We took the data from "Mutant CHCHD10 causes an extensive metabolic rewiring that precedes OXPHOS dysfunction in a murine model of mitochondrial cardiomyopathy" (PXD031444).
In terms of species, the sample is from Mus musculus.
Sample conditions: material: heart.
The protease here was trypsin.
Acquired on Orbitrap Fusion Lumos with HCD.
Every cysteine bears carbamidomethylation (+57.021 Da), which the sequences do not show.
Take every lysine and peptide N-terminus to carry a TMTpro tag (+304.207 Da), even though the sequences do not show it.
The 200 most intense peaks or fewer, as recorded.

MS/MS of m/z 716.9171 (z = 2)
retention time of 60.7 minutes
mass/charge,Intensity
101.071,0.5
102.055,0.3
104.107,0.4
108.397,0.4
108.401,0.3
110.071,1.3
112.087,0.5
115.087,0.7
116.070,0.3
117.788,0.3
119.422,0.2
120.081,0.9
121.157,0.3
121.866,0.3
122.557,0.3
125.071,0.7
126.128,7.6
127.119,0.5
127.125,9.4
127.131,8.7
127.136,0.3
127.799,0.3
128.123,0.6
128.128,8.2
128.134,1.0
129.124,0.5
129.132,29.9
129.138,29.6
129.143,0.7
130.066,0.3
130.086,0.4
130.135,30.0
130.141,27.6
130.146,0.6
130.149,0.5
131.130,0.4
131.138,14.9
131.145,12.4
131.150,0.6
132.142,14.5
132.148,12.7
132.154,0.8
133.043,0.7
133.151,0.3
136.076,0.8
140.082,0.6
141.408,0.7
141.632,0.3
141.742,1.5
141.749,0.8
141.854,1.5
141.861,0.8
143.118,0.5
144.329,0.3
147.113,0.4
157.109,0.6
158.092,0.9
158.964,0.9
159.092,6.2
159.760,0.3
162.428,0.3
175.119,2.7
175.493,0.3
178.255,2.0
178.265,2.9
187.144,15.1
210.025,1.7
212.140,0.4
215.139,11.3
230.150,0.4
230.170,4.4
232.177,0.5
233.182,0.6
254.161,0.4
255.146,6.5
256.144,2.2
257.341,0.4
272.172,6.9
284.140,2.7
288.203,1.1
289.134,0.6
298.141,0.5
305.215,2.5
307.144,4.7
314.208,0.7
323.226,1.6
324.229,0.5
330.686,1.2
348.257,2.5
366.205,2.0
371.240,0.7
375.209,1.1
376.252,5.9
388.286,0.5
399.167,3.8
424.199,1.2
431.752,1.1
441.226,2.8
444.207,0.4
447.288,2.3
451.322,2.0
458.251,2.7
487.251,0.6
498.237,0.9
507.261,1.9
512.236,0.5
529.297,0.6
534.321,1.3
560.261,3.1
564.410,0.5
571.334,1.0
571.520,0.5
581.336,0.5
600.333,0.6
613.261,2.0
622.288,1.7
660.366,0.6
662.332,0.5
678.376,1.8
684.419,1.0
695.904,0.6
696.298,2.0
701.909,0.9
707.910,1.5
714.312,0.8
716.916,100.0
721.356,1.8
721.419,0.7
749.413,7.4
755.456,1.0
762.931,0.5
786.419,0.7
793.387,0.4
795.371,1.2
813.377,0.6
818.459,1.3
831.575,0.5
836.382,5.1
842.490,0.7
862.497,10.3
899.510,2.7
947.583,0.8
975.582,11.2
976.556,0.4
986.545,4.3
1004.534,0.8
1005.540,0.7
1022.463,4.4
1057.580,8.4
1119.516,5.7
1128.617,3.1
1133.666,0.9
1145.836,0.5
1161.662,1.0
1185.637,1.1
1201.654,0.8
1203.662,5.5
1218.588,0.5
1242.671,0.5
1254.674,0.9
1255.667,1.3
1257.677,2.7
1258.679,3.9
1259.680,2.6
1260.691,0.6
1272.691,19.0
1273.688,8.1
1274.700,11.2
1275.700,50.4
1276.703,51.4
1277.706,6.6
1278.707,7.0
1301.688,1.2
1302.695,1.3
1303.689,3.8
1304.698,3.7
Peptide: AASGSALLWPR
Estimated confidence: confident
Modified residues: only the fixed ones; Error: +2.6 ppm; Matched intensity: 56%; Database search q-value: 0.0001; Protein: Isoamyl acetate-hydrolyzing esterase 1 homolog (Iah1, Q9DB29); Location: 7-17; Organism: Mus musculus; Neutral mass: 1431.820 Da; Stretches of unproven order: none
Labelled peaks:
ion	m/z
immonium R-NH3	112.09
tag reporter	126.13
tag reporter	127.12
tag reporter	127.13
tag reporter	127.13
tag reporter	127.14
tag reporter	128.12
tag reporter	128.13
tag reporter	128.13
tag reporter	129.13
tag reporter	129.14
tag reporter	129.14
tag reporter	130.14
tag reporter	130.14
tag reporter	130.15
tag reporter	131.14
tag reporter	131.15
tag reporter	131.15
tag reporter	132.14
tag reporter	132.15
tag reporter	132.15
tag reporter	133.15
y1-H2O	157.11
y1-NH3	158.09
immonium W	159.09
y1	175.12
y2-H2O	254.16
y2-NH3	255.15
y2	272.17
cleaved tag	305.22
a1	348.26
b1	376.25
y3-NH3	441.23
b2	447.29
y3	458.25
y10^2	529.30
b3	534.32
y4	571.33
b5-H2O	660.37
b5	678.38
y5	684.42
parent-H2O^2	707.91
parent^2	716.92
a6	721.42
b6	749.41
y6	755.46
y7	842.49
b7	862.50
y8	899.51
a8	947.58
b8	975.58
y9	986.55
y10	1057.58
a9	1133.67
b9	1161.66